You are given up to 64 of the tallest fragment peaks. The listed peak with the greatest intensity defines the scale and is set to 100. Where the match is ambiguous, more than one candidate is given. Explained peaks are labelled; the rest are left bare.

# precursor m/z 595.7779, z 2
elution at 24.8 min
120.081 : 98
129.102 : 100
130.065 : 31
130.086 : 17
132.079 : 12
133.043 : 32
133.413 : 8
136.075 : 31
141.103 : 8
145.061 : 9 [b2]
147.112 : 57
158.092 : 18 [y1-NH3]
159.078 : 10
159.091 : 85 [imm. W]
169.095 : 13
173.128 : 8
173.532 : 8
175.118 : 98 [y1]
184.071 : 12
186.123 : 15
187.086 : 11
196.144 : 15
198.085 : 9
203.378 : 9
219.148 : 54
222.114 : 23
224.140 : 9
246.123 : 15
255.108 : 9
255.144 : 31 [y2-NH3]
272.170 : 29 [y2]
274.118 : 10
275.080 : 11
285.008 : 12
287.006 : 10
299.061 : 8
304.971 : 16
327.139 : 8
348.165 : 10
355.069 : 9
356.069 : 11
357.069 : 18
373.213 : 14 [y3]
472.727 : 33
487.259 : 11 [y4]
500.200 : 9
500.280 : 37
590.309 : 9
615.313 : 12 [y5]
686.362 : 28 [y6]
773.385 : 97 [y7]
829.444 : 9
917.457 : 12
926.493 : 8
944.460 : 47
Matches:
1. GSSWSAQNTPR (0.99)
Modifications: none | Matched intensity: 32% | Bonds covered: 8 of 10 | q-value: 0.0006 | Measured neutral mass: 1189.541 Da

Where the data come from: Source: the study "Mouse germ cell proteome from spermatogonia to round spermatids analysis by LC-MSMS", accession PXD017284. This sample is of Mus musculus origin. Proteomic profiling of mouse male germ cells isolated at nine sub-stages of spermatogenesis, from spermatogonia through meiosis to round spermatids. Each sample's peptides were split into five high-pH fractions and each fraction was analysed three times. The sample: material: male germ cells; fraction: fraction 2. Proteolysis: trypsin. Peptides were fragmented with HCD and the spectra were recorded on Q Exactive HF.